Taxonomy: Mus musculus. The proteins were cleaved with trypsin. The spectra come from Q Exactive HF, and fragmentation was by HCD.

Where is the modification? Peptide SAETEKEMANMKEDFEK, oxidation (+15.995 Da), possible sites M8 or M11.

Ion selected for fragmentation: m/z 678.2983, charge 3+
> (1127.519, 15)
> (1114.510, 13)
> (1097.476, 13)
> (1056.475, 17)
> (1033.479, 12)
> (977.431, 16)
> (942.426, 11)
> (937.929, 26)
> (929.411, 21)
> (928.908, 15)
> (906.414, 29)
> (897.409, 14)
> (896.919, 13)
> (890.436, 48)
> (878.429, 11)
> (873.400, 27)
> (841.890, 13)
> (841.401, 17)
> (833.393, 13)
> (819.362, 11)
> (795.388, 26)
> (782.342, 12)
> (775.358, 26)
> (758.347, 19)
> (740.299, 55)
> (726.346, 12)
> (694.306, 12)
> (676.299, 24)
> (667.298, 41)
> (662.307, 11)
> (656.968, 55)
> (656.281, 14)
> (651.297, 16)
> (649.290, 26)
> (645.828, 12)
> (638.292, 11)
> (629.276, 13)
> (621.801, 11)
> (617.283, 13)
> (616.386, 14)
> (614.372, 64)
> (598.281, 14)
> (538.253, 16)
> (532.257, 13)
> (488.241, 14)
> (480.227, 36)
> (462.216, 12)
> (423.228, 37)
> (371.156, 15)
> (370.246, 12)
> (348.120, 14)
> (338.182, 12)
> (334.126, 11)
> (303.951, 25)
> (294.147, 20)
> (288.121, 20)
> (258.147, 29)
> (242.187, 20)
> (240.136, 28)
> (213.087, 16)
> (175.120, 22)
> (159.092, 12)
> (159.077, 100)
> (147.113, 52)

Assigned site M11: SAETEKEMANM(ox)KEDFEK. Checked against b(9) at 977.431, y(8) at 1056.475 and y(9) at 1127.519: M11 fits, no fit for M8.

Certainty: very strong
Peak identities:
y(1) +K	147.113
y(3) +FE	423.228
y(4) +D	538.253
y(5) +E	667.298
y(6) +K	795.388
y(7) +M(ox)	942.426
y(8) +N	1056.475
y(9) +A	1127.519
y(11)++ +EM	694.306
y(12)++ +K	758.347
y(14)++ +TE	873.400
y(15)++ +E	937.929
b(2) +SA	159.077
b(3) +E	288.121
b(7)	775.358
b(9) +MA	977.431
y(2)-H2O	258.147
y(5)-H2O	649.290
y(7)-CH4SO	878.429
y(11)-CH4SO++	662.307
y(12)-CH4SO++	726.346
y(14)-CH4SO++	841.401
y(15)-H2O++	928.908
y(15)-NH3++	929.411
b(4)-H2O	371.156
b(6)-NH3	629.276
p-CH4SO+++	656.968
internal ETEK	488.241